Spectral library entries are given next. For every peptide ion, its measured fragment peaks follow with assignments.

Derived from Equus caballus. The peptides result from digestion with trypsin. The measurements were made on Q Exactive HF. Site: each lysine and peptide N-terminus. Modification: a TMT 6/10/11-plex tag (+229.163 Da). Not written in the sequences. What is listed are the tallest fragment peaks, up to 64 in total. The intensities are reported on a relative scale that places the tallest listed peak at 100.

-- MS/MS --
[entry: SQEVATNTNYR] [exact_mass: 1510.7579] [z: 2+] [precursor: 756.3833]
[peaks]
[1357.763, 23]
[1356.644, 37]
[1354.755, 52]
[1354.635, 44]
[1353.757, 27]
[1353.636, 37]
[1339.630, 8]
[1337.618, 13]
[1336.735, 7]
[1336.612, 10]
[1309.617, 8]
[1282.716, 10]
[1282.598, 19]
[1211.681, 13]
[1195.566, 11] <y10>
[1174.585, 10] <b9>
[1110.632, 8]
[1067.509, 18] <y9>
[1060.544, 10] <b8>
[995.608, 25]
[959.500, 14] <b7>
[938.467, 30] <y8>
[845.457, 16] <b6>
[839.400, 30] <y7>
[827.446, 7] <b6-H2O>
[768.364, 11] <y6>
[747.431, 13]
[747.384, 16] <parent-H2O²⁺>
[744.408, 44] <b5>
[734.431, 12]
[734.372, 16]
[726.908, 28]
[676.534, 8]
[673.372, 50] <b4>
[667.314, 8] <y5>
[650.288, 8] <y5-NH3>
[645.377, 9] <a4>
[577.817, 14]
[574.303, 68] <b3>
[546.308, 21] <a3>
[517.282, 23]
[498.307, 33]
[445.260, 21] <b2>
[435.199, 11] <y3-NH3>
[427.250, 7] <b2-H2O>
[418.171, 9]
[417.266, 10] <a2>
[338.182, 15] <y2>
[321.155, 16] <y2-NH3>
[317.201, 23] <b1>
[302.600, 7]
[301.207, 18]
[289.207, 15] <a1>
[250.119, 7]
[248.180, 7]
[230.170, 100] <tag ion>
[216.098, 21] <int. TN>
[206.092, 10]
[188.159, 11]
[176.159, 11]
[175.156, 8]
[175.119, 48] <y1>
[158.092, 13] <y1-NH3>
[136.076, 23] <imm(Y)>
Confidence in the match: 99%

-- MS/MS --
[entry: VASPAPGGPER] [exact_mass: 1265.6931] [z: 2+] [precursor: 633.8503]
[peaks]
[1111.584, 11]
[1109.573, 15]
[1108.572, 13]
[1037.537, 5]
[1018.596, 3]
[938.468, 18] <y10>
[867.433, 7] <y9>
[866.492, 6] <b8>
[780.399, 13] <y8>
[765.363, 3]
[662.403, 3]
[655.398, 16] <b5>
[627.403, 6] <a5>
[623.845, 3]
[616.368, 7]
[612.309, 7] <y6>
[606.355, 5]
[605.308, 8]
[595.283, 10] <y6-NH3>
[588.364, 3]
[573.322, 3]
[552.277, 5]
[487.308, 13] <b3>
[470.244, 10]
[459.313, 3] <a3>
[457.297, 3]
[447.313, 17]
[442.249, 5]
[441.209, 3] <y4-NH3>
[438.198, 4] <int. PGGPE>
[433.296, 3]
[400.276, 11] <b2>
[384.187, 5] <y3-NH3>
[376.275, 55]
[367.228, 3]
[364.125, 8]
[336.130, 4]
[329.238, 15] <b1>
[301.243, 13] <a1>
[272.171, 4]
[258.165, 4]
[248.180, 100]
[247.177, 4]
[230.170, 100] <tag ion>
[229.166, 3]
[227.103, 4]
[212.196, 4]
[212.103, 3] <int. PGG>
[207.087, 3]
[188.160, 8]
[186.153, 4]
[176.159, 6]
[175.156, 3]
[175.119, 32] <y1>
[173.150, 6]
[158.136, 3]
[158.092, 5] <y1-NH3>
[155.081, 3]
[136.076, 4]
[120.081, 5]
[116.071, 3]
[115.087, 3]
[112.087, 4] <imm(R-NH3)>
[110.072, 39]
Confidence in the match: 99%

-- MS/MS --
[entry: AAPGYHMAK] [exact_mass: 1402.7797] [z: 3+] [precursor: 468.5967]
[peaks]
[715.411, 3] <y4>
[689.381, 28] <b5>
[661.386, 30] <a5>
[660.382, 1]
[578.353, 29] <y3>
[577.348, 1]
[526.318, 28] <b4>
[525.314, 1]
[516.778, 2] <y7²⁺>
[498.323, 3] <a4>
[447.312, 36] <y2>
[446.309, 1]
[413.724, 4] <b6²⁺>
[399.726, 2]
[376.275, 15] <y1>
[372.244, 28] <b2>
[358.209, 4] <y4²⁺>
[344.249, 5] <a2>
[322.133, 1]
[307.189, 1]
[301.207, 12] <b1>
[301.129, 1] <int. YH>
[273.212, 3] <a1>
[273.134, 2] <int. YH-CO>
[269.106, 4] <int. HM>
[248.180, 12]
[241.111, 1] <int. HM-CO>
[230.170, 18] <tag ion>
[212.510, 2]
[212.501, 1]
[193.108, 6]
[188.159, 1]
[176.159, 1]
[175.119, 2]
[138.066, 1]
[136.076, 18] <imm(Y)>
[110.072, 100] <imm(H)>
Confidence in the match: 99%

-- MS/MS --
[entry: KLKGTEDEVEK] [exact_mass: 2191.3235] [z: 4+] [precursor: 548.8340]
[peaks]
[942.550, 7]
[939.542, 16]
[886.439, 11]
[794.979, 26] <b8²⁺>
[780.981, 10]
[743.941, 22]
[743.443, 16]
[740.460, 7]
[733.427, 15] <y4>
[730.458, 40] <b7²⁺>
[716.415, 9]
[715.418, 8] <y4-H2O>
[679.073, 33]
[678.740, 12]
[673.405, 8]
[658.803, 7]
[651.895, 20]
[651.394, 7]
[604.384, 17] <y3>
[603.403, 17]
[594.282, 6]
[587.428, 5] <b1>
[544.334, 9] <parent-H2O⁴⁺>
[539.339, 9]
[537.335, 6]
[530.322, 25] <b8³⁺>
[529.760, 7]
[520.990, 18]
[505.318, 61] <y2>
[504.335, 23]
[492.250, 17]
[487.307, 94] <b7³⁺>
[486.974, 9]
[463.313, 8]
[454.972, 6]
[448.965, 8] <b6³⁺>
[443.724, 12]
[439.634, 9]
[405.951, 5] <b5³⁺>
[399.719, 19]
[396.619, 8]
[376.275, 55] <y1>
[370.734, 11]
[369.245, 6]
[294.217, 6] <b1²⁺>
[286.140, 8]
[280.220, 9]
[248.180, 72]
[230.170, 100] <tag ion>
[212.135, 9]
[212.124, 8]
[209.103, 6]
[188.159, 12]
[183.149, 6]
[176.160, 8]
[175.156, 6]
[175.119, 22]
[173.150, 7]
[173.056, 7]
[168.076, 6]
[159.133, 5]
[136.076, 6]
[120.081, 7]
[110.072, 42]
Confidence in the match: 99%

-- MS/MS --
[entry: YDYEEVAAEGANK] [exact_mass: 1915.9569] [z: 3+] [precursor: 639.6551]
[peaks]
[1170.550, 2] <b8>
[1099.514, 6] <b7>
[1028.477, 13] <b6>
[1000.482, 4] <a6>
[929.408, 100] <b5>
[928.405, 3]
[911.399, 3] <b5-H2O>
[901.413, 16] <a5>
[889.492, 4] <y7>
[818.456, 8] <y6>
[800.366, 47] <b4>
[772.371, 8] <a4>
[747.419, 12] <y5>
[729.408, 4] <y5-H2O>
[671.323, 26] <b3>
[643.328, 4] <a3>
[631.838, 4]
[618.849, 2]
[618.377, 44] <y4>
[601.349, 4] <y4-NH3>
[561.355, 14] <y3>
[514.743, 2]
[508.260, 33] <b2>
[490.318, 31] <y2>
[473.292, 7] <y2-NH3>
[472.793, 2]
[465.208, 4]
[400.686, 3]
[393.233, 5] <b1>
[386.260, 1]
[376.275, 26] <y1>
[365.238, 3] <a1>
[355.124, 1]
[330.269, 2]
[313.243, 2]
[309.119, 2]
[272.123, 2] <int. AAE>
[259.092, 4] <int. EE>
[258.108, 4] <int. AEG>
[248.180, 8]
[241.082, 7] <int. EE-H2O>
[230.170, 53] <tag ion>
[229.166, 3]
[212.103, 2]
[201.123, 2]
[201.087, 8] <int. AE>
[188.159, 2]
[187.071, 3] <int. EG>
[186.152, 2]
[184.060, 2]
[183.113, 2]
[176.159, 2]
[175.119, 2]
[173.149, 2]
[173.092, 6] <int. AE-CO>
[171.113, 3] <int. VA>
[169.061, 2] <int. EG-H2O>
[155.081, 2]
[143.118, 2] <int. VA-CO>
[143.081, 7] <int. AA>
[136.076, 7] <imm(Y)>
[120.081, 2]
[115.087, 6] <int. AA-CO>
[110.072, 6]
Confidence in the match: 99%

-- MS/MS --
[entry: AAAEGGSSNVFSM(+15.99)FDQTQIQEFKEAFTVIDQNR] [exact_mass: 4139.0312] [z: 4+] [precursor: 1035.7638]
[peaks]
[1343.685, 7] <y20²⁺>
[1270.151, 8] <y19²⁺>
[1220.610, 17] <b11>
[1212.640, 8] <y18²⁺>
[1204.128, 9] <y18-NH3²⁺>
[1192.598, 13] <y10>
[1148.610, 12] <y17²⁺>
[1098.085, 9] <y16²⁺>
[1089.574, 9] <y16-NH3²⁺>
[1073.542, 41] <b10>
[1063.552, 16] <y9>
[1045.547, 12] <y9-H2O>
[1034.056, 15] <y15²⁺>
[992.516, 16] <y8>
[977.514, 21] <y14²⁺>
[974.473, 100] <b9>
[969.004, 9] <y14-NH3²⁺>
[956.462, 10] <b9-H2O>
[946.478, 9] <a9>
[913.484, 12] <y13²⁺>
[860.430, 25] <b8>
[848.963, 15] <y12²⁺>
[845.447, 19] <y7>
[842.420, 23] <b8-H2O>
[775.931, 7]
[773.398, 34] <b7>
[755.387, 13] <b7-H2O>
[745.403, 12] <a7>
[744.398, 9] <y6>
[686.366, 49] <b6>
[645.331, 17] <y5>
[629.345, 24] <b5>
[572.324, 50] <b4>
[537.274, 52]
[532.247, 19] <y4>
[478.735, 15]
[469.729, 11]
[443.281, 34] <b3>
[421.714, 12]
[417.220, 75] <y3>
[412.708, 13]
[400.194, 8] <y3-NH3>
[399.209, 7] <y3-H2O>
[387.203, 20]
[382.143, 8] <int. FSM(+15.99)>
[378.197, 9]
[376.275, 16]
[373.206, 12]
[372.244, 18] <b2>
[343.687, 16]
[315.176, 15]
[301.207, 13] <b1>
[286.665, 7]
[253.093, 7]
[248.180, 7]
[244.092, 10] <int. DQ>
[235.074, 20] <int. SM(+15.99)>
[230.170, 49] <tag ion>
[230.114, 8] <int. QT>
[212.103, 7] <int. QT-H2O>
[202.082, 14] <int. SN>
[175.119, 21] <y1>
[154.050, 11]
[120.081, 54] <imm(F)>
Confidence in the match: 99%